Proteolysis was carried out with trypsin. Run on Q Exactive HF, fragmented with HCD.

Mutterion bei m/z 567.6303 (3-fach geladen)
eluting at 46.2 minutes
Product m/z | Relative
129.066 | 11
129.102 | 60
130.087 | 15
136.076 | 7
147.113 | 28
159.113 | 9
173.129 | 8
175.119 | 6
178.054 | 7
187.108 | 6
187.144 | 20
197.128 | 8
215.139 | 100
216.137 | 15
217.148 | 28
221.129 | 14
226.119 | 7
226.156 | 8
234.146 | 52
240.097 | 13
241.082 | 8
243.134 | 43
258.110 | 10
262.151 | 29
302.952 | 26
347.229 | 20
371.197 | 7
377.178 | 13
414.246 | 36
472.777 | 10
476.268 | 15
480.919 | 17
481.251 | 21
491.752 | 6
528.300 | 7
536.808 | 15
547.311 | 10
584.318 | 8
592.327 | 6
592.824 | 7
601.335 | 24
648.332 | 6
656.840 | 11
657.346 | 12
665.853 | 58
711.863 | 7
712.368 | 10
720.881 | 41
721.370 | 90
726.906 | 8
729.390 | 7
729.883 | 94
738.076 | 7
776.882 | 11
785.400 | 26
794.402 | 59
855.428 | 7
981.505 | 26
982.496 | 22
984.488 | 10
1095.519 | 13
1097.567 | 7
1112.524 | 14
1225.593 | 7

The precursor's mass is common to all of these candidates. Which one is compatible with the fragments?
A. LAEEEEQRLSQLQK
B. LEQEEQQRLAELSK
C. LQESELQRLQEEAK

Option: B; peptide: LEQEEQQRLAELSK.

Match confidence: high
Fragment assignments: 129.102 (y1-H2O) | 130.087 (y1-NH3) | 147.113 (y1) | 215.139 (a2) | 216.137 (y2-H2O) | 234.146 (y2) | 240.097 (internal EQ-H2O) | 243.134 (b2) | 258.110 (internal EQ) | 347.229 (y3) | 371.197 (b3) | 472.777 (y8^2+) | 476.268 (y4) | 528.300 (y9-NH3^2+) | 536.808 (y9^2+) | 547.311 (y5) | 592.327 (y10-H2O^2+) | 592.824 (y10-NH3^2+) | 601.335 (y10^2+) | 656.840 (y11-H2O^2+) | 657.346 (y11-NH3^2+) | 665.853 (y11^2+) | 720.881 (y12-H2O^2+) | 721.370 (y12-NH3^2+) | 729.883 (y12^2+) | 785.400 (y13-H2O^2+) | 794.402 (y13^2+)